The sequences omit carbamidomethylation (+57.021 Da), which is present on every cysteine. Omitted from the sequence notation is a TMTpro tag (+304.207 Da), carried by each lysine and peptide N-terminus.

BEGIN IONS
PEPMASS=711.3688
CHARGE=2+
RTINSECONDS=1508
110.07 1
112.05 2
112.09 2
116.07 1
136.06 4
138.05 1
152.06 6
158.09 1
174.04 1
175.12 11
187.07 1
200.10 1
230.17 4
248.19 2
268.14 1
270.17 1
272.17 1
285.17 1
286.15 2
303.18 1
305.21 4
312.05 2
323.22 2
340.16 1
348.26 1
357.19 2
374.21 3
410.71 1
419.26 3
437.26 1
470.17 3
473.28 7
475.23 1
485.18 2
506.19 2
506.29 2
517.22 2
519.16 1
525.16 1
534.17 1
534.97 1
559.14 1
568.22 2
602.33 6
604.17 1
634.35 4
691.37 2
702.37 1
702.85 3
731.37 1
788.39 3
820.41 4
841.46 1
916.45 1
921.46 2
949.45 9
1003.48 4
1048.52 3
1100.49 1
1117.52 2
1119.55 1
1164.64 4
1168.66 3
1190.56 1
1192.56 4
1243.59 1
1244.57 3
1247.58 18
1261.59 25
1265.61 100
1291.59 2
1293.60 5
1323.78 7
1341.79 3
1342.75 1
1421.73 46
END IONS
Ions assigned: 112.09: Imm-R-17, 158.09: y1-17, 175.12: y1, 285.17: y2-18, 286.15: y2-17, 303.18: y2, 305.21: intact tag, 357.19: y3-17, 374.21: y3, 419.26: b1, 473.28: y4, 506.29: b2, 602.33: y5, 634.35: b3, 691.37: b4, 702.37: parent-18^2, 702.85: parent-17^2, 731.37: y6, 788.39: y7, 820.41: b5, 916.45: y8, 921.46: a6, 949.45: b6, 1003.48: y9, 1048.52: b7, 1119.55: b8, 1421.73: parent
Peptide: NSQGEEVAQR
Confidence in the match: confident, 99%
Mods: only the fixed ones; Formula: C51[13C]7H97N17[15N]2O22; Theoretical neutral mass: 1420.7231 Da; Mass error: -0.0 ppm; Bonds covered: 9 of 9; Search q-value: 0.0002; Species: Mus musculus; Precursor neutral mass: 1420.723 Da; Residues whose order the peaks leave open: none

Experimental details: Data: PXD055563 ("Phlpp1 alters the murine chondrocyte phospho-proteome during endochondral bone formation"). Origin (species): Mus musculus. Experimental condition: material: chondrocytes; extract: phosphopeptide enriched (Fe-NTA); fraction: 08. Proteins were cut into peptides with trypsin. Source instrument: Orbitrap Fusion Lumos.